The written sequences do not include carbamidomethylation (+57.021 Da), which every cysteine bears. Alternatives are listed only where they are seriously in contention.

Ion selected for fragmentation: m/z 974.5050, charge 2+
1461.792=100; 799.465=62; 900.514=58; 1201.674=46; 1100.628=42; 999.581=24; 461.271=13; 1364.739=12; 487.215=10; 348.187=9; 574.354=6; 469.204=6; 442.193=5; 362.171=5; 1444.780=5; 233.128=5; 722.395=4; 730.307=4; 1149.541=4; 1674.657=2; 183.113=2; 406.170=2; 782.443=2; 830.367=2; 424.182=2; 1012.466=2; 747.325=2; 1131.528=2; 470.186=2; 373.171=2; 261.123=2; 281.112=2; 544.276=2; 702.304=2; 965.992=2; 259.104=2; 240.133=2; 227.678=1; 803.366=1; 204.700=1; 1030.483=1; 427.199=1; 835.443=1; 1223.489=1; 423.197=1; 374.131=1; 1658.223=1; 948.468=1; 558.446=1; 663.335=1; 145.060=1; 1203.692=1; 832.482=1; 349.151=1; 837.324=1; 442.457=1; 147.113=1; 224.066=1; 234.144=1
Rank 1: LSGS(fo)NPYTTVTPQIINSK
Chance of being right: 85%
PTMs: formylation on S4
Formula: C85H138N22O30
Theoretical neutral mass: 1946.9949 Da
Bond coverage: 13 of 17
Protein match: Alpha-actinin-4 (Actn4, P57780)
Position in protein: 606-623
Species: Mus musculus
Precursor neutral mass: 1946.995 Da
Residues the ladder does not order: L1-S4, P12-Q13
Fragment matches: 1461.792 y13; 799.465 y7; 900.514 y8; 1201.674 y11; 1100.628 y10; 999.581 y9; 461.271 y4; 1364.739 y12; 487.215 b5; 348.187 y3; 574.354 y5; 469.204 b5-H2O; 362.171 internal PYT; 233.128 internal PY-CO; 722.395 y13-H2O²⁺; 730.307 b7-NH3; 1149.541 b11; 183.113 b2-H2O; 782.443 y7-NH3; 830.367 b8-H2O; 747.325 b7; 1131.528 b11-H2O; 470.186 b5-NH3; 373.171 b4; 261.123 internal PY; 965.992 p-NH3²⁺; 240.133 b3-H2O; 1030.483 b10-H2O; 374.131 internal SGS(fo)N; 663.335 internal PYTTVT; 145.060 internal SG; 147.113 y1; 234.144 y2

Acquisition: Organism of origin: Mus musculus. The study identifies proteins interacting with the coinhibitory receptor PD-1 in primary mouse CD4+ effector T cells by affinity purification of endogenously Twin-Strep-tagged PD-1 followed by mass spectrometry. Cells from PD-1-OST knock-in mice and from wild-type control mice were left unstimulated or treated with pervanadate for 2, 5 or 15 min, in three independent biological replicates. Experimental condition: material: CD4+ effector T cells; extract: Strep-Tactin affinity purification of PD-1 complexes. The peptides result from digestion with trypsin. The mass spectrometer was Orbitrap Fusion Lumos. The software merged each recognised isotope cluster into one peak at charge 1.